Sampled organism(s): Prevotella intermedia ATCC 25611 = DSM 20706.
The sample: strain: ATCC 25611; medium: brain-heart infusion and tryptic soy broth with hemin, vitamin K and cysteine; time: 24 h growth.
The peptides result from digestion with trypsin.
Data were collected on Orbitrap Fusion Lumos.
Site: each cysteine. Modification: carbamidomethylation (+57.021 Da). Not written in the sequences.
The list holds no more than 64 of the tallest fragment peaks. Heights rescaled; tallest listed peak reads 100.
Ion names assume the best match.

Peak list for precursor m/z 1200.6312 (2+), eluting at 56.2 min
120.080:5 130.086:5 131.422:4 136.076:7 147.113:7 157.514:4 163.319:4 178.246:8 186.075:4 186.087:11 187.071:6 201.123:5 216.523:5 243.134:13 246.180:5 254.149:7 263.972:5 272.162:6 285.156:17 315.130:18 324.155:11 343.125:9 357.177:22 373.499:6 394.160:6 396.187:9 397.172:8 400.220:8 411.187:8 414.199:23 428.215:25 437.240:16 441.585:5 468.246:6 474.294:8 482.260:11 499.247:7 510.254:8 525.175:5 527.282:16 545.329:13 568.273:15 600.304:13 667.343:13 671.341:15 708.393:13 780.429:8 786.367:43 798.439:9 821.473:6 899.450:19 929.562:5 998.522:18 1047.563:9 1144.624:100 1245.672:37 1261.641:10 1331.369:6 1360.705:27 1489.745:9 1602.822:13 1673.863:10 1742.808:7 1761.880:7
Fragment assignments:
- 1144.62: y10
- 1245.67: y11
- 1360.71: y12
- 428.22: b4
- 414.20: int(ENAV)
- 357.18: b3
- 315.13: int(ENA)
- 285.16: int(NAV)
- 527.28: b5
- 437.24: int(PPEL)
- 671.34: int(PPELYA)
- 243.13: b2
- 600.30: int(PPELY)
- 708.39: y6
- 545.33: y5
- 1602.82: y14
- 186.09: int(NA)
- 324.16: int(PPE)
- 1673.86: y15
- 1047.56: y9
- 798.44: b8
- 1489.75: y13
- 400.22: a4
- 510.25: b5-NH3
- 411.19: b4-NH3
- 780.43: b8-H2O
- 474.29: y4
- 147.11: y1
- 254.15: int(LSA-H2O)
- 136.08: Imm-Y
- 821.47: y7
- 187.07: int(AD)
- 272.16: int(LSA)
- 246.18: y2
- 201.12: int(LS)
- 130.09: y1-NH3
Best match: IENAVLSALEN(deam)TPPELYADIVK
Estimated probability: 99%
Chemical formula: C108H174N24O37; Monoisotopic mass: 2399.2472 Da; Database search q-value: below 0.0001; Protein: Cell shape-determining protein MreB (mreB, A0A0S3ULS5); Organism: Prevotella intermedia; Order not fixed by the main ion series: I1-E2, L6-S7, P14-E15, D19-I20